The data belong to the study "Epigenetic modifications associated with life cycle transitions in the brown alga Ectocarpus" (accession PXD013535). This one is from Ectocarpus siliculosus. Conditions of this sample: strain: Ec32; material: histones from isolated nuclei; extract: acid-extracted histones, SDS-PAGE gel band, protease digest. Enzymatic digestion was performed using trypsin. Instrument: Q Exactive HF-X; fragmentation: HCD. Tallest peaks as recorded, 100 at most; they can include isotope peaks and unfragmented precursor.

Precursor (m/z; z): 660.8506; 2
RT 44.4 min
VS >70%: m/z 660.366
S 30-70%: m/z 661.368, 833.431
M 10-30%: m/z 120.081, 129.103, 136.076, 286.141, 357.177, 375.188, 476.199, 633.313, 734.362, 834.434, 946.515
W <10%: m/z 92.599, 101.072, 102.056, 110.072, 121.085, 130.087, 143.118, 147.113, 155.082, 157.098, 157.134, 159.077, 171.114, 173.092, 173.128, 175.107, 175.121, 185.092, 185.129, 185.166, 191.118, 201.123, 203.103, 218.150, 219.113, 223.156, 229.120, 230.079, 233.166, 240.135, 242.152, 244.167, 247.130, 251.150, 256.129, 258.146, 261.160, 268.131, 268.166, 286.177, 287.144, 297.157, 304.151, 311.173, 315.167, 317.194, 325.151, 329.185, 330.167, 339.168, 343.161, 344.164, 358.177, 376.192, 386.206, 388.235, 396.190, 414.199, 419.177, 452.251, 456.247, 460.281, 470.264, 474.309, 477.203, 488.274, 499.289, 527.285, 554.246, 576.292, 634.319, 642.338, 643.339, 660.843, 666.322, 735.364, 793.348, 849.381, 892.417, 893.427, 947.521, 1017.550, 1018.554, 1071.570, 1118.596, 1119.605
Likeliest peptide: TTTAIVTGGMAAAR - very strong, 99%
Molecular formula: C54H97N17O19S
Backbone bonds with an ion: 10 of 13
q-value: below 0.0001
Protein's organism: Ectocarpus siliculosus
Matched peaks: y1 at 175.121, y3 at 317.194, y4 at 388.235, y6 at 576.292, y7 at 633.313, y8 at 734.362, y9 at 833.431, y10 at 946.515, y11 at 1017.550, y12 at 1118.596, b2 at 203.103, b3 at 304.151, b4 at 375.188, b5 at 488.274, b2-H2O at 185.092, b3-H2O at 286.141, b4-H2O at 357.177, b5-H2O at 470.264, a2 at 175.107, internal TA-H2O at 155.082, internal AI-CO at 157.134, internal TG at 159.077, internal TA at 173.092, internal VT-CO at 173.128, internal AI at 185.129, internal VT at 201.123, internal VTG-H2O at 240.135, internal VTG at 258.146, internal TAI-H2O at 268.166, internal TAI at 286.177, internal VTGG at 315.167, b3-H2O 13C at 287.144, b4-H2O 13C at 358.177, b4 13C at 376.192, y7 13C at 634.319, y8 13C at 735.364, y9 13C at 834.434, y10 13C at 947.521, y11 13C at 1018.554, y12 13C at 1119.605